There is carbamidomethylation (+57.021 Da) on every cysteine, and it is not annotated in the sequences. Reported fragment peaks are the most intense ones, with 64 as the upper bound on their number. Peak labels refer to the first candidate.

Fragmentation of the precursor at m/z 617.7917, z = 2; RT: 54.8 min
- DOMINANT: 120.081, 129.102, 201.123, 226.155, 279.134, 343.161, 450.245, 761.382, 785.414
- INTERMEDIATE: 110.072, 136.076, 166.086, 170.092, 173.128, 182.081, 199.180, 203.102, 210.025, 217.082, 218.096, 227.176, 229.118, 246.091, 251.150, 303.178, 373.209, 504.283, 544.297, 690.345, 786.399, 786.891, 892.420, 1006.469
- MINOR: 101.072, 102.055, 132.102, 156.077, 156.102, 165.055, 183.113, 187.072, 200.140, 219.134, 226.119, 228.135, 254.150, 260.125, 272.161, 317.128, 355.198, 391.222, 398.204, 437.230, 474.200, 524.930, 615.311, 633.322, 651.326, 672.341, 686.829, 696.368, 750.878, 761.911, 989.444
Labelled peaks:
- 182.081: y1
- 279.134: y2
- 504.283: y4
- 633.322: y5
- 690.345: y6
- 761.382: y7
- 892.420: y8
- 1006.469: y9
- 229.118: b2
- 343.161: b3
- 474.200: b4
- 615.311: y5-H2O
- 672.341: y6-H2O
- 989.444: y9-NH3
- 201.123: a2
- 317.128: int(NMA)
- 355.198: int(EPK)
- 102.055: imm E
- 136.076: imm Y
Matches:
- DINMAGEPKPY (confidence 0.99)
Precursor mass error: -0.9 ppm
Intensity explained: 40%
Backbone bonds with an ion: 8 of 10
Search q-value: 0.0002
Protein's organism: Homo sapiens
Observed mass: 1233.569 Da
Order not shown by the fragments: D1-I2, P8-K9

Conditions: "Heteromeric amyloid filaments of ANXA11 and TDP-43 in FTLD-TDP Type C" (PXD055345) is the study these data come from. Sample source (organism): Homo sapiens. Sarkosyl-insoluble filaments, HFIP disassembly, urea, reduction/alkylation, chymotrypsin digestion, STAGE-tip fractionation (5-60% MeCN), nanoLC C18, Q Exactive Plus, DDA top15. The sample: material: prefrontal cortex, sarkosyl-insoluble filament extract; clinical group: FTLD-TDP type C; extract: sarkosyl-insoluble, chymotrypsin digest; fraction: 2. Digestion enzyme: chymotrypsin. Instrument and fragmentation method: Q Exactive Plus, HCD.